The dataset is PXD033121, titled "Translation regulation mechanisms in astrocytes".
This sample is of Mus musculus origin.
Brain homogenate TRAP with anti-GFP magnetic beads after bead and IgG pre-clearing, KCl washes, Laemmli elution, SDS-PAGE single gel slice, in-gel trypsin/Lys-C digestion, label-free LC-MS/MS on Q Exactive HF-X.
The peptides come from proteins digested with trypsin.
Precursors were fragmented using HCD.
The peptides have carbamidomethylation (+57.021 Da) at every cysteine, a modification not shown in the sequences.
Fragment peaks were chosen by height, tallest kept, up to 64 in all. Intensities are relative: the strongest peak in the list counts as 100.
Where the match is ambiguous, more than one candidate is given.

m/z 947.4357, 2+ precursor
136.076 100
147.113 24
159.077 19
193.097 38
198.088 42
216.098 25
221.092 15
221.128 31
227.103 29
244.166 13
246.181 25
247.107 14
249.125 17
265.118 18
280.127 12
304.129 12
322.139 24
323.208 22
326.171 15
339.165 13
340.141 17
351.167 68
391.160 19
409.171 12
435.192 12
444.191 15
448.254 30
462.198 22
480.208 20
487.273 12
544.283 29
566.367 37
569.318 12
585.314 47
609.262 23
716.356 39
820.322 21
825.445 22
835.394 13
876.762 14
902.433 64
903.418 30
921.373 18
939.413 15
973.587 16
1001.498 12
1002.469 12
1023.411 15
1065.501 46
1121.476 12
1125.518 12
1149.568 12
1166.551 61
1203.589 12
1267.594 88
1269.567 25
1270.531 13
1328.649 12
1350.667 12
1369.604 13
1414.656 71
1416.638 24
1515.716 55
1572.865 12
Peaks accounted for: 147.113 y1, 246.181 y2, 448.254 y3, 585.314 y4, 716.356 y5, 902.433 y6, 1065.501 y7, 1166.551 y8, 1267.594 y9, 1414.656 y10, 1515.716 y11, 159.077 b2, 216.098 b3, 480.208 b5, 198.088 b3-H2O, 462.198 b5-H2O, 609.262 b6-H2O, 193.097 int GY-CO, 221.092 int GY, 221.128 int TF-CO, 247.107 int YT-H2O, 249.125 int TF, 265.118 int YT, 304.129 int GYT-H2O, 322.139 int GYT, 340.141 int HW[+15.9949], 409.171 int SGYT, 136.076 immonium Y
Putative peptide: ASGYTFTTYWMHW[+15.9949]VK (confidence 0.55) / ASGYTFTTYWM[+15.9949]HWVK (confidence 0.40)
Same sequence; the site is what is uncertain.
Taxon: Mus musculus
Precursor neutral mass: 1892.857 Da